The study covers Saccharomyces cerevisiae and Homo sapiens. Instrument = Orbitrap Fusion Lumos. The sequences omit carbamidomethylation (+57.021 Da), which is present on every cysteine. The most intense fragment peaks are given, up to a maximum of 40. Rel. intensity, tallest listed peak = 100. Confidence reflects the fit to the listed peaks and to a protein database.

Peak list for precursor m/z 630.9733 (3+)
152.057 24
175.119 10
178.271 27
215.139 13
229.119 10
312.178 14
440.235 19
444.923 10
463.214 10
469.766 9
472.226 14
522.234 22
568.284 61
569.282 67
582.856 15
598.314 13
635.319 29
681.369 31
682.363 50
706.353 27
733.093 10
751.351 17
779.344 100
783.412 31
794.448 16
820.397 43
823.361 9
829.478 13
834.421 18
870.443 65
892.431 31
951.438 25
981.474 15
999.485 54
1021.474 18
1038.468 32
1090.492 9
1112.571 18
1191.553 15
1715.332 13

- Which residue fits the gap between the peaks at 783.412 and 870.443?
  For a gap of 87.031, the match is serine (S), with residue mass 87.032.

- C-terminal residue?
  Arginine, written R.

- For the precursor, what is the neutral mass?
  Neutral mass = 3 × (m/z − 1.00728) = 1889.898 Da.

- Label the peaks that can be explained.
  y1 = 175.119; internal-TL = 215.139; y2 = 312.178; y3 = 440.235; b5-H3PO4 = 568.284; y4 = 569.282; precursor-H3PO4^3 = 598.314; b6-H3PO4 = 681.369; y5 = 682.363; a6 = 751.351; b6 = 779.344; y6 = 783.412; b7-H3PO4 = 794.448; y7 = 870.443; b7 = 892.431; y8-H2O = 981.474; y8 = 999.485; b8 = 1021.474; b9-H2O = 1090.492; y9 = 1112.571

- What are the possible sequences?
  DRNS[+79.9663]LIIESTLEQHR
Match probability: 0.99

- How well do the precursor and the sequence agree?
  Calc. m/z 630.9738, error -0.8 ppm.

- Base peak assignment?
  m/z 779.344 represents b6, namely the first 6 residues (DRNSLI), charge 1+.